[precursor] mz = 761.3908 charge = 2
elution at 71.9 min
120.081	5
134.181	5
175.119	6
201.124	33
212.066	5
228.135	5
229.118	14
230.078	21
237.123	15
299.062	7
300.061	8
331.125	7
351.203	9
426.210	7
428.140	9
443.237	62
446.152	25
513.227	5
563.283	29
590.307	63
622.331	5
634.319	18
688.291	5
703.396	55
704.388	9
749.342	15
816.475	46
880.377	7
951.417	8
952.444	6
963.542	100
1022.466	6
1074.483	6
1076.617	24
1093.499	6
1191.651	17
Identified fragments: y1+ +R 175.119 | y4+ +PNG 443.237 | y5+ +F 590.307 | y6+ +L 703.396 | y7+ +I 816.475 | y8+ +F 963.542 | y9+ +I 1076.617 | y10+ +D 1191.651 | b2+ +DN 230.078 | b3+ +T 331.125 | b4+ +D 446.152 | y4-NH3+ 426.210 | b2-H2O+ 212.066 | b4-H2O+ 428.140 | b6-H2O+ 688.291 | imm. F 120.081
Match: DNTDIFILFPNGR 99%
Mods: none | Mass error: +3.1 ppm | Cleavages seen: 9 of 12 | Source protein: Threonine synthase (thrC, Q57EN7) | Protein positions: 156-168 | Taxon: Brucella abortus | Observed mass: 1520.767 Da
Apparently also in the isolation window: DISC(cam)NLGSLNIAAAMDAPDFGK [z=3] - b2+ 229.118 | y3+ 351.203 | y5+ 563.283 | y6+ 634.319 | y7+ 749.342 | y10+ 1022.466 | b10+ 1074.483 | y11+ 1093.499

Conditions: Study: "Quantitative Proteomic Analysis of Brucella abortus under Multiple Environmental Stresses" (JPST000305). Derived from Brucella abortus. Recorded for this sample: strain: 104-M; material: cells. enzyme=trypsin. For these measurements the instrument was Q Exactive.